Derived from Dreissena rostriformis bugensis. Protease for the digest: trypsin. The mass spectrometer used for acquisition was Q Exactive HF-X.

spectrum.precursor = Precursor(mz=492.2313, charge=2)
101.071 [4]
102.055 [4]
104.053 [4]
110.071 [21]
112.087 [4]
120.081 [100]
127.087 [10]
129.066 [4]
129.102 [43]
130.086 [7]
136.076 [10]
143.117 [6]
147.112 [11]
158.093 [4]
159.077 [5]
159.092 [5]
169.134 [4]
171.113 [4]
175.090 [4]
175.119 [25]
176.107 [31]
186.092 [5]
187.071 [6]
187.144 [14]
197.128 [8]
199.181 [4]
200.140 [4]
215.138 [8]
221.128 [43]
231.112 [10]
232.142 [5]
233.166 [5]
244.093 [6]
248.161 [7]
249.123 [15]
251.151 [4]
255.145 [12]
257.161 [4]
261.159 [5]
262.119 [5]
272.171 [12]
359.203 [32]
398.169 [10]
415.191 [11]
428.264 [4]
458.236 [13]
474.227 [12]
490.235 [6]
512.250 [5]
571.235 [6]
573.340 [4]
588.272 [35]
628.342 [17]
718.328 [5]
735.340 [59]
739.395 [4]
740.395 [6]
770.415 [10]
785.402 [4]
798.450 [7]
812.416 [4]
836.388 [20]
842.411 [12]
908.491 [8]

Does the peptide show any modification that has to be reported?
The answer is no.

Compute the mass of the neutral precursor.
Using (m/z − 1.00728) × 2, the mass is 982.448 Da.

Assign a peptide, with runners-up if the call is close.
FTFNDSPR
Estimated probability: 99%

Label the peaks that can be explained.
Imm-R-NH3 112.087 | Imm-F 120.081 | y1-NH3 158.093 | y1 175.119 | a2 221.128 | b2-H2O 231.112 | b2 249.123 | y2-NH3 255.145 | internal FN 262.119 | y2 272.171 | y3 359.203 | y4 474.227 | y5 588.272 | y6 735.340 | y7 836.388

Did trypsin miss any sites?
Missed sites: 0.

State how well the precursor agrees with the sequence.
Theory gives m/z 492.2327; the error is then -2.8 ppm.